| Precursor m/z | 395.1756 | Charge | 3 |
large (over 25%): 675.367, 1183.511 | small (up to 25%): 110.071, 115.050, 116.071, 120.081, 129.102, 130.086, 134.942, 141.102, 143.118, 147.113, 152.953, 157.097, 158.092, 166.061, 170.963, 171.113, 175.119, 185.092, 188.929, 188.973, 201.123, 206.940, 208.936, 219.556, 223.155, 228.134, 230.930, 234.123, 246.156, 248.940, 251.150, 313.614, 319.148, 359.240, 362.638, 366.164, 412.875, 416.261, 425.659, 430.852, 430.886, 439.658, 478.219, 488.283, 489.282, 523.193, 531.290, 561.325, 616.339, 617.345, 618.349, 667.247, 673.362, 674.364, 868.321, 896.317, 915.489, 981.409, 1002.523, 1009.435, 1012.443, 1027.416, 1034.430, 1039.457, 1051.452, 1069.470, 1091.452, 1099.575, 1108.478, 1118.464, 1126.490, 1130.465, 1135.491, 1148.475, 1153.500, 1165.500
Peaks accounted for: no ion series assigned
Leading candidate: unassigned

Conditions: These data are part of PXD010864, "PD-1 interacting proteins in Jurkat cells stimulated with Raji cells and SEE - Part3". Taxon: Homo sapiens. Conditions of this sample: strain: Jurkat T cells with Raji B cells; material: cell lysate; extract: Strep-Tactin affinity purification of PD-1 complexes. The protein sample was treated with trypsin for digestion. Recorded on Orbitrap Fusion Lumos. Note that fragments of known charge are reported as if singly charged.